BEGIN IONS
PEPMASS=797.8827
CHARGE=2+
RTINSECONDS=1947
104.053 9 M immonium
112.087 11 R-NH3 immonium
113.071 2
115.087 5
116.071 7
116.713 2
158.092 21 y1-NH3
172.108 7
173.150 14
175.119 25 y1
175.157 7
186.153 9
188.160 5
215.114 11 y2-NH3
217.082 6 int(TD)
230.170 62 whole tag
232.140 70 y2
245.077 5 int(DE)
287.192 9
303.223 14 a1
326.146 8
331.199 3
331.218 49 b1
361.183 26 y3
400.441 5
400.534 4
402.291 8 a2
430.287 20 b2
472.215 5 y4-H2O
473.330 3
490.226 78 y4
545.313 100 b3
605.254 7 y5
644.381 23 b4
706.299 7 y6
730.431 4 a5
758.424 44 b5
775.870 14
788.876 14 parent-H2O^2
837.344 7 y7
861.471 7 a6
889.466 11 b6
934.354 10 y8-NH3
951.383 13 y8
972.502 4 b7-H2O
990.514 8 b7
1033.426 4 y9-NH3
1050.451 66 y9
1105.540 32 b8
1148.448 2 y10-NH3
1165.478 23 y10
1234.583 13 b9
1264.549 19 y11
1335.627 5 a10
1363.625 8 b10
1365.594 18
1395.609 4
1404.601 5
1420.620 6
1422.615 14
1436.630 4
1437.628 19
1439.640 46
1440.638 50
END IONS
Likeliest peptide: [TMT6plex]-TVDVNMTDEEGR - 99%
Molecular formula: C61[13C]4H108N17[15N]O26S
Theoretical neutral mass: 1593.7507 Da
Cleavages seen: 11 of 11
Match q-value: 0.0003
Species: Rattus norvegicus
Observed mass: 1593.751 Da

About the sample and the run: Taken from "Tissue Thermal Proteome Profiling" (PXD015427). In terms of species, the sample is from Rattus norvegicus. Digestion enzyme: trypsin. The measurements used Q Exactive as the mass spectrometer and HCD for fragmentation.